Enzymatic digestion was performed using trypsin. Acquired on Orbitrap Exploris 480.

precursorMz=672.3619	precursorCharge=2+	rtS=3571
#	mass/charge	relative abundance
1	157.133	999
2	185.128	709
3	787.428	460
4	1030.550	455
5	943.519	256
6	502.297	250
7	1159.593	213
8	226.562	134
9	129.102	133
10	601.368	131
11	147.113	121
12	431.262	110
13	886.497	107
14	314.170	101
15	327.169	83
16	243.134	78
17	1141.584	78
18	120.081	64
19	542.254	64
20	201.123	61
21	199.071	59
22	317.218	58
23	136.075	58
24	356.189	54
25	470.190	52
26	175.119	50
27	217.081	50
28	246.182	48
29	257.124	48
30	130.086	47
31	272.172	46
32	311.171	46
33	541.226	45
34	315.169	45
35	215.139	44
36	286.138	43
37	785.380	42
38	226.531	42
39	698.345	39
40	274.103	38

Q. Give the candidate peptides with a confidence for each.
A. ALESGVDAVANAVK
Confidence in the match: 0.99
Alternatives: -

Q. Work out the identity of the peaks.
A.
147.113,y1
246.182,y2
317.218,y3
431.262,y4
502.297,y5
601.368,y6
787.428,y8
886.497,y9
943.519,y10
1030.550,y11
1159.593,y12
185.128,b2
314.170,b3
129.102,y1-H2O
130.086,y1-NH3
1141.584,y12-H2O
157.133,a2
199.071,internal ES-H2O
215.139,internal LE-CO
217.081,internal ES
243.134,internal LE
257.124,internal ANA
274.103,internal ESG
286.138,internal VDA
356.189,internal AVAN

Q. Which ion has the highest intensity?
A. m/z 157.133 = a2; the first 2 residues (AL), charge 1+, minus CO.

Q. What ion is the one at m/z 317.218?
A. The m/z 317.218 peak is y3, meaning the last 3 residues (AVK), charge 1+.

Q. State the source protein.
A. Chaperonin GroEL (groL, A0ABX5QTC8), residues 14 to 27.